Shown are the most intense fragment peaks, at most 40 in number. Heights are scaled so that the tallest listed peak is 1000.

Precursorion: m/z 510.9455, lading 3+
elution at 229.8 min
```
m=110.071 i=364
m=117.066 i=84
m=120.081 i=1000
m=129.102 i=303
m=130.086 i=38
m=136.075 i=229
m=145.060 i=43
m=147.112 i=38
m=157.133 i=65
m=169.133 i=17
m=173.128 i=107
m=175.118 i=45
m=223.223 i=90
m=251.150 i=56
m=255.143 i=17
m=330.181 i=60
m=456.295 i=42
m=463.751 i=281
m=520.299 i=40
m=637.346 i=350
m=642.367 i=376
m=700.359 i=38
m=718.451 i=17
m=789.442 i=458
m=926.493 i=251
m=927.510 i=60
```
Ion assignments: y1 +R (175.118) | y4 +LAP (456.295) | y5 +W (642.367) | y6 +F (789.442) | y7 +H (926.493) | y7(2+) (463.751) | y8(2+) +L (520.299) | y10(2+) +SF (637.346) | b2 +GS (145.060) | y2-NH3 (255.143) | a2 (117.066) | int. LH (251.150) | H immonium (110.071) | F immonium (120.081)
Candidate sequences:
#1 GSLSFLHFWLAPR	firm, 99%
Share of listed intensity explained: 76% | Backbone bonds with an ion: 8 of 12 | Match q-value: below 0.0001 | From protein: Transcriptional regulator AmpR (PP_0661, Q88Q37) | Protein positions: 101-113 | Taxon: Pseudomonas putida | Neutral mass: 1529.815 Da

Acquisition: Sample: Pseudomonas putida KT2440. Experimental condition: strain: PaW85 (KT2440 isogenic); material: whole cells; genotype: truA deletion; medium: M9 glucose + casamino acids; time: mid-log phase. The digestion used trypsin. MS used: LTQ Orbitrap XL.